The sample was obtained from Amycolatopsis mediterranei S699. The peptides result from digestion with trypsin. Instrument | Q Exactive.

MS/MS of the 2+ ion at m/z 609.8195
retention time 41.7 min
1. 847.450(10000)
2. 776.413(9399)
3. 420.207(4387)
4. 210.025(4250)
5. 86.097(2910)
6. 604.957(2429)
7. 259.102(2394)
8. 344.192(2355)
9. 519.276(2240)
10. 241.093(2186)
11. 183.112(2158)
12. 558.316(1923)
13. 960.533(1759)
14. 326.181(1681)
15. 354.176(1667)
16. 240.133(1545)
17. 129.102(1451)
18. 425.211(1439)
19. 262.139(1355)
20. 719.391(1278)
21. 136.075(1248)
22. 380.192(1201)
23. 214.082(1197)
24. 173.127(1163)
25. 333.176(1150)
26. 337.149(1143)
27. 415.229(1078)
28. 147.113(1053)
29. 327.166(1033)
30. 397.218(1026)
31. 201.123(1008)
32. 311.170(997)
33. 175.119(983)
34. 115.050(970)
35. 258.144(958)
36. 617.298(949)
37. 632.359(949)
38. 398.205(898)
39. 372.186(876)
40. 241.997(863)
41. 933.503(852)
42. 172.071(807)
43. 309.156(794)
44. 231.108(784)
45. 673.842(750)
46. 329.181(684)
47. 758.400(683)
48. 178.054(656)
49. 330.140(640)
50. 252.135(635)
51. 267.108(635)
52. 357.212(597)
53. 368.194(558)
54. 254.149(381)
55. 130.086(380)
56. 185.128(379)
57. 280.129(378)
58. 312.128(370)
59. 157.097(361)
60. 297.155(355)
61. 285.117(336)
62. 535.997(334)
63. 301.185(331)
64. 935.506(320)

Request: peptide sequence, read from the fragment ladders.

With a charge of 2+, the precursor at m/z 609.8195 amounts to 1217.624 Da as a neutral molecule.

Here is the y series, read from the C-terminus and starting from water plus a proton (19.018):
y1 147.113: +128.095 = K
y2 262.139: +115.026 = D
y3 333.176: +71.037 = A
y4 420.207: +87.031 = S
y5 519.276: +99.069 = V
y6 632.359: +113.083 = L/I
y7 719.391: +87.032 = S
y8 776.413: +57.022 = G
y9 847.450: +71.037 = A
y10 960.533: +113.083 = L/I
Whole peptide (MH+) minus the last y ion: 258.10 = possibly E + E

b-ion series, N-terminus onward, starting at 1.007 (a proton):
b? 115.050: +114.043 = possibly N, or G + G
b? 172.071: +57.021 = G
b? 259.102: +87.031 = S
b? 372.186: +113.084 = L/I

These singly charged ions give only part of the sequence: <114.043>GSLAGSLVSADK. L = Leu or Ile.

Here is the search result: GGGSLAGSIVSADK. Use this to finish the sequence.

114.043 = GG (calculated 114.043)
Peptide mass: 1217.625 Da (calculated).

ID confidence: confident
Peak labels: 86.097 -> imm L/I, 115.050 -> b2, 129.102 -> y1-H2O, 130.086 -> y1-NH3, 147.113 -> y1, 172.071 -> b3, 173.127 -> internal SL-CO, 183.112 -> internal SL-H2O, 185.128 -> internal LA, 201.123 -> internal SL, 231.108 -> a4, 240.133 -> internal GSL-H2O, 241.093 -> b4-H2O, 258.144 -> internal GSL, 259.102 -> b4, 262.139 -> y2, 329.181 -> internal GSLA, 333.176 -> y3, 344.192 -> a5, 354.176 -> b5-H2O, 357.212 -> internal GSIV, 372.186 -> b5, 420.207 -> y4, 425.211 -> b6-H2O, 519.276 -> y5, 632.359 -> y6, 719.391 -> y7, 758.400 -> y8-H2O, 776.413 -> y8, 847.450 -> y9, 960.533 -> y10